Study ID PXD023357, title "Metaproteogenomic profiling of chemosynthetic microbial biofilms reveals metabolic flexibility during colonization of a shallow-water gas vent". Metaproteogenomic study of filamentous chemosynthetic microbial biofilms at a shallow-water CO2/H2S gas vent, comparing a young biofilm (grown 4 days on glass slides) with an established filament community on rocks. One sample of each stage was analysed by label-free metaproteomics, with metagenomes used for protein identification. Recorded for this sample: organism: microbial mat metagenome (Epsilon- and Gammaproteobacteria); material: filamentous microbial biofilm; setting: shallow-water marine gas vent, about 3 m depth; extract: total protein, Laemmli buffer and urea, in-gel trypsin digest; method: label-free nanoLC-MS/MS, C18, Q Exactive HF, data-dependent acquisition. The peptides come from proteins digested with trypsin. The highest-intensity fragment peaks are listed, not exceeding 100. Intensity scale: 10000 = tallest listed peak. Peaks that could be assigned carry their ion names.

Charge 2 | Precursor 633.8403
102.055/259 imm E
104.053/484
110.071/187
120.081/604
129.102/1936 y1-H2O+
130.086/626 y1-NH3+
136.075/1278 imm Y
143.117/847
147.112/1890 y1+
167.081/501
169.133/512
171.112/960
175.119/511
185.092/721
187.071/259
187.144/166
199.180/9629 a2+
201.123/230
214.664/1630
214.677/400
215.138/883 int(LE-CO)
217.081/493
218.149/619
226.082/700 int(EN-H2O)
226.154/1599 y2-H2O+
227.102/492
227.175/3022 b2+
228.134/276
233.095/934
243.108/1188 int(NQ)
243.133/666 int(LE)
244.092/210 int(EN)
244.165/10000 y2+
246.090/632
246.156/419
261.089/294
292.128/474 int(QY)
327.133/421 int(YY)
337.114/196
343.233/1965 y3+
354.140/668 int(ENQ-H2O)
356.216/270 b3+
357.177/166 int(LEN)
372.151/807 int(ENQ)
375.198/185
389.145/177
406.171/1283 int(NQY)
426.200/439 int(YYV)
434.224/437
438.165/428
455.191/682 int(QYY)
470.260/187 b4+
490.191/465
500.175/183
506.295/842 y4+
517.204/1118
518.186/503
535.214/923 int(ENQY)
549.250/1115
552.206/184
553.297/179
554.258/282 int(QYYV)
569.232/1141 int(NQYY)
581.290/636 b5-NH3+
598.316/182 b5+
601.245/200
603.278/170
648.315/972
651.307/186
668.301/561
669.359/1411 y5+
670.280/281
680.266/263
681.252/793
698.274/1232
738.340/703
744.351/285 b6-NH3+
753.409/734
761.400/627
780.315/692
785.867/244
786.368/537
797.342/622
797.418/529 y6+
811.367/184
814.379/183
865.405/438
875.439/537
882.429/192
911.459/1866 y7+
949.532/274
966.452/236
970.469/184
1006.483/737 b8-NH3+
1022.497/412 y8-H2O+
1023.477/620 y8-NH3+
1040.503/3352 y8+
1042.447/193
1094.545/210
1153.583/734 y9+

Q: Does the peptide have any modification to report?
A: No modification to report.

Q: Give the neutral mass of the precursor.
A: With 1.00728 as the proton mass, (m/z − 1.00728) × 2 = 1265.666 Da.

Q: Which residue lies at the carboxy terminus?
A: The residue is lysine (K).

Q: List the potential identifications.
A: LLENQYYVPK
Match confidence: very strong
Also possible: -

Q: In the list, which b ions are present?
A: b2, b3, b4 and b5.

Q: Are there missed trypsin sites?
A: The peptide contains none.

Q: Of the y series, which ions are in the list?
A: y1, y2, y3, y4, y5, y6, y7, y8 and y9.